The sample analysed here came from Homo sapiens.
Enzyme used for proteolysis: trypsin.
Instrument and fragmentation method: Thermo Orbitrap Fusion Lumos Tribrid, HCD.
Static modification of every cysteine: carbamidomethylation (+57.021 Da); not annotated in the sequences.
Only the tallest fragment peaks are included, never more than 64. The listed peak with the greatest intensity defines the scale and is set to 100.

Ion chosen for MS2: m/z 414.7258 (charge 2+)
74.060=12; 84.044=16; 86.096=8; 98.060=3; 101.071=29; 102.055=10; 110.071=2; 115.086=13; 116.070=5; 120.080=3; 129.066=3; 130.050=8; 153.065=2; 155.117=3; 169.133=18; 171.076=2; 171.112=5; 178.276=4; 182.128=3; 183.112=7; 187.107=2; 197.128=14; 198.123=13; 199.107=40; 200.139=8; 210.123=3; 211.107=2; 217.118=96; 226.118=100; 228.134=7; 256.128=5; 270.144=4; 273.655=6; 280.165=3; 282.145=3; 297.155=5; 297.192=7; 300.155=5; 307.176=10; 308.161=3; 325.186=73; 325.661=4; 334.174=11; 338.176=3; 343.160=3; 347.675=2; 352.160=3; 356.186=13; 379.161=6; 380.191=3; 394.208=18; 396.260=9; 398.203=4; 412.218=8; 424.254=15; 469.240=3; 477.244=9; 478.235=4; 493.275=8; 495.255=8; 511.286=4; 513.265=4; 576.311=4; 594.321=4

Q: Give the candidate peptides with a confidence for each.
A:
1. VPQVSTPT, fairly high

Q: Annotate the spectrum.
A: 74.060: imm. T, 84.044: imm. Q-NH3, 101.071: imm. Q, 102.055: y1-H2O+, 169.133: a2+, 187.107: internal-VS, 197.128: b2+, 198.123: internal-PQ-CO, 199.107: y2-H2O+, 200.139: internal-QV-CO, 217.118: y2+, 226.118: internal-PQ, 228.134: internal-QV, 297.192: a3+, 300.155: y3-H2O+, 307.176: b3-H2O+, 308.161: b3-NH3+, 325.186: b3+, 396.260: a4+, 412.218: internal-PQVS, 424.254: b4+, 493.275: b5-H2O+, 511.286: b5+, 513.265: internal-PQVST, 594.321: b6-H2O+

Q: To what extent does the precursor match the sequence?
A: Compared with the calculated m/z (414.7267), the error amounts to -2.2 ppm.

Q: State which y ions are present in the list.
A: y2.

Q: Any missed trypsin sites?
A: Count: 0.